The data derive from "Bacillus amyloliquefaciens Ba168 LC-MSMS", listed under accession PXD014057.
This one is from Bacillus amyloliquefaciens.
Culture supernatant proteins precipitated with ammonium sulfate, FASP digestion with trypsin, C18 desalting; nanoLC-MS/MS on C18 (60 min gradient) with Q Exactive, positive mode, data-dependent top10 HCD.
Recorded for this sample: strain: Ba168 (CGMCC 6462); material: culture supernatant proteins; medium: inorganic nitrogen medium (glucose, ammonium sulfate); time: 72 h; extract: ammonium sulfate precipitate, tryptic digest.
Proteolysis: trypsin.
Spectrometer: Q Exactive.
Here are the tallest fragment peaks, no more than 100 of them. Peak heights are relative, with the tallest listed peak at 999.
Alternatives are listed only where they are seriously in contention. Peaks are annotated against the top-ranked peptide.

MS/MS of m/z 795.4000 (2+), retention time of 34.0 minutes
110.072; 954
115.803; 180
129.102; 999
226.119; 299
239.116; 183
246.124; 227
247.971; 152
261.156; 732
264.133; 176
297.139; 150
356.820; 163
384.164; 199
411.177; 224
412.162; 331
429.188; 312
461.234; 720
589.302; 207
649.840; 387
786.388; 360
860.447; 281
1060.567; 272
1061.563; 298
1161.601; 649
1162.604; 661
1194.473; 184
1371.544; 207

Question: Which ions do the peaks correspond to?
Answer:
- 261.156: y2 +NK
- 461.234: y4 +AE
- 589.302: y5 +Q
- 860.447: y8 +SAL
- 1060.567: y10 +SI
- 1161.601: y11 +T
- 649.840: y12^2+ +H
- 429.188: b3 +QYH
- 129.102: y1-H2O
- 411.177: b3-H2O
- 412.162: b3-NH3
- 264.133: a2
- 786.388: prec-H2O^2+
- 239.116: int HT
- 110.072: Imm-H
- 1061.563: y10 iso1
- 1162.604: y11 iso1

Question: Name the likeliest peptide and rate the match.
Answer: QYHTSISALQAENK
Match probability: 99%

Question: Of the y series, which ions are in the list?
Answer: y2, y4, y5, y8, y10, y11 and y12.

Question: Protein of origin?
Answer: LysM peptidoglycan-binding domain-containing protein (PV946_00355, A0AAP4DGG5), residues 43 to 56.

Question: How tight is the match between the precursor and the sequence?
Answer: +0.6 ppm, based on a calculated m/z of 795.3995.

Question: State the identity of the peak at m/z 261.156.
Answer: The peak at m/z 261.156 is the ion y2, which here means the last 2 residues (NK), charge 1+.